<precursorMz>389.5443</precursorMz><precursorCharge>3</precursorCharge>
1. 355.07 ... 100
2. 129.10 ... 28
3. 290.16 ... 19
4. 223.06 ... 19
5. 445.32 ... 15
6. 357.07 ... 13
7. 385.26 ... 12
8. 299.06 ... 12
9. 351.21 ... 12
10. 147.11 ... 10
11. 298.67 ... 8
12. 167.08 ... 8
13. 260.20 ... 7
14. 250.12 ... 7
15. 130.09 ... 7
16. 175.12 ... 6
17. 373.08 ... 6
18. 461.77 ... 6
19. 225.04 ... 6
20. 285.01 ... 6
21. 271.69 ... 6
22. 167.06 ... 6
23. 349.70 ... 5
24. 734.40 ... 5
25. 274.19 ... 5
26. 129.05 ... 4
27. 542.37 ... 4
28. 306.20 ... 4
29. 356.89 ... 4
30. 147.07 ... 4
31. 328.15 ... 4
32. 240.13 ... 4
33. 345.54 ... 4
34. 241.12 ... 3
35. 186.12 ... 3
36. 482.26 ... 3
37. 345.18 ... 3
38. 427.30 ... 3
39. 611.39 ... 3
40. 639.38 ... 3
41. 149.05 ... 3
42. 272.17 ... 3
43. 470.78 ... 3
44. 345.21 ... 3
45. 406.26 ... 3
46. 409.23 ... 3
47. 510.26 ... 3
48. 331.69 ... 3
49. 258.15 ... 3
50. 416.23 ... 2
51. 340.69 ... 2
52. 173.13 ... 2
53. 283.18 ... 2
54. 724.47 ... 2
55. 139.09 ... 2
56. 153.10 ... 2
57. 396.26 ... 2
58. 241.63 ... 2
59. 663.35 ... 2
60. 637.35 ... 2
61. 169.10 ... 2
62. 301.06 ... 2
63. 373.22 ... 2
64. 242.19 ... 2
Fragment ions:
  129.10 y1-H2O
  130.09 y1-NH3
  147.11 y1
  240.13 b2-H2O
  241.12 b2-NH3
  242.19 y2-H2O
  258.15 b2
  260.20 y2
  271.69 y5 2+
  283.18 internal PGK
  306.20 y6-H3PO4 2+
  328.15 b3-NH3
  345.18 b3
  356.89 precursor-H3PO4 3+
  396.26 internal PGKL
  406.26 y8-H3PO4 2+
  427.30 y4-H2O
  445.32 y4
  461.77 b9-H3PO4 2+
  470.78 y9-H3PO4 2+
  542.37 y5
  611.39 y6-H3PO4
  724.47 y7-H3PO4
Ranking:
1. KESLS(ph)PGKLK, 99%
Mods: phosphorylation on S5 | Theoretical neutral mass: 1165.6108 Da | Error: +0.2 ppm | Explained intensity: 29% | Bond coverage: 6 of 9 | Observed mass: 1165.611 Da

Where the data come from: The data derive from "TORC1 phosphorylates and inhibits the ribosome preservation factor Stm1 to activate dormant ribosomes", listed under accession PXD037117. Species in the dataset: Saccharomyces cerevisiae and Homo sapiens. Sample conditions: extract: phosphopeptides (Fe(III)-IMAC enrichment). Acquired on Orbitrap Fusion Lumos.